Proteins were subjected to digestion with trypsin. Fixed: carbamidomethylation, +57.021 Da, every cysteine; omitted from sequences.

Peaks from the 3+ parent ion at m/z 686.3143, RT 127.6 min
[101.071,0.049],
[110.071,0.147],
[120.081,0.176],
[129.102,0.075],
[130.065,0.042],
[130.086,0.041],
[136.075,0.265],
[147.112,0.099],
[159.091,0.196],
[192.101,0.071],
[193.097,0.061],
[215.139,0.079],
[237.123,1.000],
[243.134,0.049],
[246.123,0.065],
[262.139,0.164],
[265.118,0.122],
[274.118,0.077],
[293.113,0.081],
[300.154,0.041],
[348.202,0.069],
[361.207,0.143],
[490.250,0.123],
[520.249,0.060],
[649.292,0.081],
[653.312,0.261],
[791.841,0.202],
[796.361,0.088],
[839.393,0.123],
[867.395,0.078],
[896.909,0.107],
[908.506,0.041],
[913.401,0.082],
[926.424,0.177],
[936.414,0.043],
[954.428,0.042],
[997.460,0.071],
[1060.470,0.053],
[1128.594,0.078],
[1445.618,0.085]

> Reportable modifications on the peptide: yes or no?
None to report.

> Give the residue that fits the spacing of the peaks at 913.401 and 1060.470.
Spacing 147.069 -> phenylalanine (F), residue mass 147.068.

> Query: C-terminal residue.
That is lysine (K).

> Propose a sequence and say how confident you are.
TYPLHGDEFASWYEVDK
How sure: 0.99
Not ruled out: none in contention

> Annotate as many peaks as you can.
147.112,y1
262.139,y2
361.207,y3
490.250,y4
653.312,y5
839.393,y6
926.424,y7
997.460,y8
1445.618,y12
791.841,y13 2+
896.909,y15 2+
265.118,b2
913.401,b8
1060.470,b9
129.102,y1-H2O
130.086,y1-NH3
237.123,a2
246.123,int(SW-CO)
274.118,int(SW)
293.113,int(YE)
348.202,int(PLH)
520.249,int(PLHGD)
649.292,int(PLHGDE)
110.071,Imm-H
120.081,Imm-F
136.075,Imm-Y
159.091,Imm-W

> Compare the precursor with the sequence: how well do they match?
The error is -0.2 ppm relative to the theoretical m/z of 686.3144.

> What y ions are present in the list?
y1, y2, y3, y4, y5, y6, y7, y8, y12, y13 and y15.